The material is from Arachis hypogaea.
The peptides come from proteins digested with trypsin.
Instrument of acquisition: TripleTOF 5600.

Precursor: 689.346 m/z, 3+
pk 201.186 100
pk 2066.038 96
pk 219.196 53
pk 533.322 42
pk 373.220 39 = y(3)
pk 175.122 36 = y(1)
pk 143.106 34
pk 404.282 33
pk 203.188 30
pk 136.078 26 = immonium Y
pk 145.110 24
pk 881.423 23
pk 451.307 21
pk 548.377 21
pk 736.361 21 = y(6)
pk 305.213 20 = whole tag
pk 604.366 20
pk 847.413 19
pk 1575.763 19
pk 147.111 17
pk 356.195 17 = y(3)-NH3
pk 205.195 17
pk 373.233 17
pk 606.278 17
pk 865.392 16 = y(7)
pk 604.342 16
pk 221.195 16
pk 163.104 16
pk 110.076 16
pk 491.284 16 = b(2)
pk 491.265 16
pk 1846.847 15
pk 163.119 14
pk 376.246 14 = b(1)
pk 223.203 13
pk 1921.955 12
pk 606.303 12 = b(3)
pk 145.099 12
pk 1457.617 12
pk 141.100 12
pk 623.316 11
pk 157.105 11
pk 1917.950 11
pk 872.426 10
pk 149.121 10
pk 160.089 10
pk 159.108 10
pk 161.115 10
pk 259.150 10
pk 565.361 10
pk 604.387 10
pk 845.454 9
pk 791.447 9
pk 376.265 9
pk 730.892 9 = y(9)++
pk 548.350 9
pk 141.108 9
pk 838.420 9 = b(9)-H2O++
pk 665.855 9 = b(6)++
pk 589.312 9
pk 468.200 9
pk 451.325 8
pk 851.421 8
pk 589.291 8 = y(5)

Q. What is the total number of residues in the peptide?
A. 12 residues.

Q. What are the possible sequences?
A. (itraq8)-ADDK(itraq8)YEFSEPTR (prob. 99%)

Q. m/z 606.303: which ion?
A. The ion at m/z 606.303 is b(3), corresponding to the first 3 residues (ADD), charge 1+.

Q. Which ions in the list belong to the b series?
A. b1, b2, b3 and b6.

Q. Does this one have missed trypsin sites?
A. The enzyme failed to cut after K4, giving a count of 1.

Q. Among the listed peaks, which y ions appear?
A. y1, y3, y5, y6, y7 and y9.